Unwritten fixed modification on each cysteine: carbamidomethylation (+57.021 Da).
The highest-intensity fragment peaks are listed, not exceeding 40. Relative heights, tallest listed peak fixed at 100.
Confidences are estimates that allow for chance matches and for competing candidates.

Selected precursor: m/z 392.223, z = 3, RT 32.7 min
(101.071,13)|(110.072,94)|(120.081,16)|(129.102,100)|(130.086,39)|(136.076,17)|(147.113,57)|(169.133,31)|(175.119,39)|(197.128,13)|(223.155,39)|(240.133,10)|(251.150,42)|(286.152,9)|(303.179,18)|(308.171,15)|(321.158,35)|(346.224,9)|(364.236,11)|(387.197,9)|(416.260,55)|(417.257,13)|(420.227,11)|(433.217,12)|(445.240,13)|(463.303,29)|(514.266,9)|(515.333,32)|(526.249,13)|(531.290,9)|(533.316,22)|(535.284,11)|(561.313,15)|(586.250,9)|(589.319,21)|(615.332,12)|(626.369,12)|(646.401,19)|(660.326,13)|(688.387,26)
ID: KGSTASQVLQR
Reliability: high, 99%
Alternative assignments: none
Mods: none
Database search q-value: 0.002
Source protein: Solute carrier family 25 member 3 (Slc25a3, Q8VEM8)
Position in protein: 290-300
Organism: Mus musculus
Measured neutral mass: 1173.647 Da
Peptide ends: one end was not made by the enzyme
Peak labels: {"immonium Q": 101.07, "y(1)+": 175.12, "y(2)-NH3+": 286.15, "y(2)+": 303.18, "y(3)+": 416.26, "b(5)+": 445.24, "b(6)-H2O+": 514.27, "y(4)+": 515.33, "y(5)-NH3+": 626.37, "b(7)+": 660.33}

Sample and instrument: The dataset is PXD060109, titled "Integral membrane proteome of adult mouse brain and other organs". Sample from Mus musculus. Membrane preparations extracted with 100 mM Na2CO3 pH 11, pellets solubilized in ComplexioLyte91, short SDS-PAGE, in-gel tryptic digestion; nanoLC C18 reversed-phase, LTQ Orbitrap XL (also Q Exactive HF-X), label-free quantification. Recorded for this sample: genotype: wild type; material: kidney; extract: integral membrane fraction (carbonate-extracted); time: adult. Proteolysis was carried out with trypsin.